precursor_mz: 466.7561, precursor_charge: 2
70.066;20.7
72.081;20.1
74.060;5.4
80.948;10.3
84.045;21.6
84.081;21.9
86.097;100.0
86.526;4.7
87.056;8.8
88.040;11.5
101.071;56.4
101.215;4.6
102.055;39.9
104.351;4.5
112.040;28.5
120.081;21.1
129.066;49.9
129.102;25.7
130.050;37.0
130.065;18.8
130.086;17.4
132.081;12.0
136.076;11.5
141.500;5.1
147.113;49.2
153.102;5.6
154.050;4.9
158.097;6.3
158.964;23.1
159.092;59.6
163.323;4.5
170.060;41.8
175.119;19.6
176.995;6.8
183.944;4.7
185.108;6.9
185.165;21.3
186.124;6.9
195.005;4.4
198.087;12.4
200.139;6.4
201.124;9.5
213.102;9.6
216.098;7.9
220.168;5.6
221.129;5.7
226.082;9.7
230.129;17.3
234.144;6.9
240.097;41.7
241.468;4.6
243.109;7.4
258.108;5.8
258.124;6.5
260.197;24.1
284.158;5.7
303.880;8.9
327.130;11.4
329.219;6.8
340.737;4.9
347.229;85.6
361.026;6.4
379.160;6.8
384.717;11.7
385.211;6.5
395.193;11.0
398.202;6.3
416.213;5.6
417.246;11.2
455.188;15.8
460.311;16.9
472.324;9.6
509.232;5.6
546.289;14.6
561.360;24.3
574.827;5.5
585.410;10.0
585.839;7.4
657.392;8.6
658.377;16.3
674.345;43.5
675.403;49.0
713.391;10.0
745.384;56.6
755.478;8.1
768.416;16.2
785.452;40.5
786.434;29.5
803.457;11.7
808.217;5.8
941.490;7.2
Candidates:
1) (ac)-SQNTLSLK - very strong
Monoisotopic mass: 931.4975 Da
Matched intensity: 48%
Backbone bonds with an ion: 7 of 7
Protein: AAA family ATPase, CDC48 subfamily protein (cdc48-6, A0A060HU21)
Position in protein: 2-9
Precursor neutral mass: 931.498 Da
Residues whose order the peaks leave open: none
Peak annotations: 74.060 = imm. T | 84.045 = imm. Q-NH3 | 84.081 = imm. K-NH3 | 86.097 = imm. L/I | 87.056 = imm. N | 101.071 = imm. Q | 102.055 = a1 | 129.102 = y1-H2O | 130.050 = b1 | 130.086 = y1-NH3 | 147.113 = y1 | 240.097 = b2-H2O | 258.108 = b2 | 260.197 = y2 | 329.219 = y3-H2O | 347.229 = y3 | 416.213 = int(NTLS) | 455.188 = b4-H2O | 460.311 = y4 | 561.360 = y5 | 657.392 = y6-H2O | 658.377 = y6-NH3 | 675.403 = y6 | 785.452 = y7-H2O | 786.434 = y7-NH3 | 803.457 = y7

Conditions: Species: Nitrososphaera viennensis EN76. Sample conditions: strain: EN76; material: membrane fraction; medium: freshwater medium with ammonium chloride and pyruvate; setting: continuous bioreactor culture; extract: n-dodecyl-beta-D-maltoside solubilised membrane proteins, gel bands. The digesting enzyme was trypsin. MS/MS acquired on Q Exactive HF. Charge deconvolution was applied to those fragments whose charge was readable.